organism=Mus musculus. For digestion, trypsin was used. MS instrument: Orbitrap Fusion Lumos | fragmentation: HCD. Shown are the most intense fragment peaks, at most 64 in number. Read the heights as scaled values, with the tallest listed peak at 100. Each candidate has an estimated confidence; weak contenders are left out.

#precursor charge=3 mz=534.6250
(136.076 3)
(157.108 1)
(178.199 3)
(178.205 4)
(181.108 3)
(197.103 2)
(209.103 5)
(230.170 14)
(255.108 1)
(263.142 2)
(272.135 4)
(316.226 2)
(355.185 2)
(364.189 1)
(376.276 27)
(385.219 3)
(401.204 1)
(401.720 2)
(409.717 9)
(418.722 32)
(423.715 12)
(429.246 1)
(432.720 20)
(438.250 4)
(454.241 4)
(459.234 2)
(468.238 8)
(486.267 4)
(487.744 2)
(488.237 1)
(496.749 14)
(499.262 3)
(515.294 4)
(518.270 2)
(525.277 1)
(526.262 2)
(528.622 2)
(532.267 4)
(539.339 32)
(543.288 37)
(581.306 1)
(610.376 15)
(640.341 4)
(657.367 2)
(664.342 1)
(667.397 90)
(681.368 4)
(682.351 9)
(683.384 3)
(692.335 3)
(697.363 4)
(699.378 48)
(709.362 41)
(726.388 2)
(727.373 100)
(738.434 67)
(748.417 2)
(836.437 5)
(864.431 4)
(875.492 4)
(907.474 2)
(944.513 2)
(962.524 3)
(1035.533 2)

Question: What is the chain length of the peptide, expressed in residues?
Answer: 13 residues in total.

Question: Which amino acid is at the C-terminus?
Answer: Lysine, symbol K.

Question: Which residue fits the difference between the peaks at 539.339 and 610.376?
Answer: The step is 71.037; alanine (A) has residue mass 71.037 and matches it.

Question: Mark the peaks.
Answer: b7 at 727.373, y4 at 667.397, y5 at 738.434, a7 at 699.378, b7-18 at 709.362, b5 at 543.288, y2 at 539.339, y1 at 376.276, b8^2+ at 432.720, y3 at 610.376, whole tag at 230.170, b10^2+ at 496.749, b8-18^2+ at 423.715, b9^2+ at 468.238, a8 at 836.437, HA internal at 209.103, b4 at 486.267, b2 at 272.135, b8 at 864.431, y6^2+ at 438.250, a5 at 515.294, b11^2+ at 532.267, b6 at 640.341, y6 at 875.492, Imm-Y at 136.076, HA-28 internal at 181.108, y7 at 962.524, b3 at 385.219, prec-18^3+ at 528.622, b5-17 at 526.262, b9-18^2+ at 459.234, b5-18^2+ at 263.142, b7-18^2+ at 355.185, b10-18^2+ at 487.744, y7-18 at 944.513, b10-17^2+ at 488.237, b5-18 at 525.277, b2-17 at 255.108, b7^2+ at 364.189

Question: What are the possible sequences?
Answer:
1. RDLTGPSHAGAYK[+229.1629]: 0.99

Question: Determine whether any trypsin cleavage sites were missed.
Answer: missed=1; after R1.

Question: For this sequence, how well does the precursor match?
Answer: Theoretical m/z = 534.6248, thus error = +0.5 ppm.

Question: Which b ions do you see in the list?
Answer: b2, b3, b4, b5, b6, b7, b8, b9, b10 and b11.

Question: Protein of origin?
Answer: D-glutamate cyclase, mitochondrial (Dglucy, Q8BH86), residues 137 to 149.